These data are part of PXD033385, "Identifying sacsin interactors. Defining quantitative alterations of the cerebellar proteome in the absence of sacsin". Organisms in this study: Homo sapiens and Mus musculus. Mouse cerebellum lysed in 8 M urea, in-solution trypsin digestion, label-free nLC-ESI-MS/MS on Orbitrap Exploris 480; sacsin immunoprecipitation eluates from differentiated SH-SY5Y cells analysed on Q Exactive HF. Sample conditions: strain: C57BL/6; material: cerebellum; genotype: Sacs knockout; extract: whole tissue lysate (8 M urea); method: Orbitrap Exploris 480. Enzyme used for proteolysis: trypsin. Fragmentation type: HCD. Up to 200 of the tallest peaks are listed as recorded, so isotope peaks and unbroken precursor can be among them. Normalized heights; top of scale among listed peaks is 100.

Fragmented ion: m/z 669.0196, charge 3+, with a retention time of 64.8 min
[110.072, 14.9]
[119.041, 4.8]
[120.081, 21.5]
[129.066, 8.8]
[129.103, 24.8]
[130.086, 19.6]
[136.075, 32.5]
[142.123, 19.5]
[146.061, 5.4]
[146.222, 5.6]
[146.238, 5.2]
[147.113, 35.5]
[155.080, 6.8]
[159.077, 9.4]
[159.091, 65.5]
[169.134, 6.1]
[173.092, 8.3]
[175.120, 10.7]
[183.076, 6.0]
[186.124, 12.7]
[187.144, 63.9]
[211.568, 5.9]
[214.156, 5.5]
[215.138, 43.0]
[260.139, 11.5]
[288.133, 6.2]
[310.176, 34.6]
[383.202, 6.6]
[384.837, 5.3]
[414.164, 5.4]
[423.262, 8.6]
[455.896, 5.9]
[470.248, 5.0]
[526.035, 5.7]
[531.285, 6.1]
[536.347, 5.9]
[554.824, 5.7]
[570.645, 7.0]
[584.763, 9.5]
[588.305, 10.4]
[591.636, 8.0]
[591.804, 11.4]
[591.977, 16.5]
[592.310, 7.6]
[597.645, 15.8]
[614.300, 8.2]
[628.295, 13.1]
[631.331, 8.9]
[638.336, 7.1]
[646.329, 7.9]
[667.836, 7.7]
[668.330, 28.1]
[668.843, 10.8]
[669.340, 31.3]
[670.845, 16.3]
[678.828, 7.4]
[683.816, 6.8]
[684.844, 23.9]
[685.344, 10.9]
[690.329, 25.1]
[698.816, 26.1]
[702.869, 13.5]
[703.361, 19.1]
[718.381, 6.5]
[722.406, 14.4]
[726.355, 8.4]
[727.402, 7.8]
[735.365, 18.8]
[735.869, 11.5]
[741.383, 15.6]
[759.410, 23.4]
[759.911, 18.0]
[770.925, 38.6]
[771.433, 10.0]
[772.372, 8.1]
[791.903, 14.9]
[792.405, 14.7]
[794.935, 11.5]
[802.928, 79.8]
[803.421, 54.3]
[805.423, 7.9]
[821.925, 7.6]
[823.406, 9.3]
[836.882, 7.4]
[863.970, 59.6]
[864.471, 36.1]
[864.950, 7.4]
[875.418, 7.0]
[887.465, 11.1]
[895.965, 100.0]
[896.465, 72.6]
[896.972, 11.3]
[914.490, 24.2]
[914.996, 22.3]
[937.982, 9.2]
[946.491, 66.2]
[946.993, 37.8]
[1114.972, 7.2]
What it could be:
1. ITWSIIREHM(+15.99)GEILYK (confidence 90%)
Calculated monoisotopic mass: 2004.0503 Da | Mass error: -6.6 ppm | Matched intensity: 64% | Cleavages seen: 12 of 15 | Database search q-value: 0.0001 | Source protein: V-type proton ATPase catalytic subunit A (Atp6v1a, P50516) | Residues: 565-580 | Taxon: Mus musculus | Measured neutral mass: 2004.037 Da
Annotation:
- y1, 147.113
- y2, 310.176
- y3, 423.262
- y4, 536.347
- y6, 722.406
- y10^2+, 646.329
- y11^2+, 702.869
- y12^2+, 759.410
- y13^2+, 802.928
- y14^2+, 895.965
- y14^3+, 597.645
- y15^2+, 946.491
- y15^3+, 631.331
- b2, 215.138
- b11^2+, 670.845
- b12^2+, 735.365
- b13^2+, 791.903
- y1-H2O, 129.103
- y1-NH3, 130.086
- y13-CH4SO^2+, 770.925
- y14-CH4SO^2+, 863.970
- y14-NH3^2+, 887.465
- y15-CH4SO^2+, 914.490
- y15-NH3^2+, 937.982
- b3-H2O, 383.202
- b12-H2O^2+, 726.355
- a2, 187.144
- int TW-CO, 260.139
- int TW, 288.133
- imm. H, 110.072
- imm. Y, 136.075
- imm. W, 159.091
- b12^2+ iso1, 735.869
- y12^2+ iso1, 759.911
- y13-CH4SO^2+ iso1, 771.433
- b13^2+ iso1, 792.405
- y14-CH4SO^2+ iso1, 864.471
- y14^2+ iso1, 896.465
- y14^2+ iso2, 896.972
- y15-CH4SO^2+ iso1, 914.996
- y15^2+ iso1, 946.993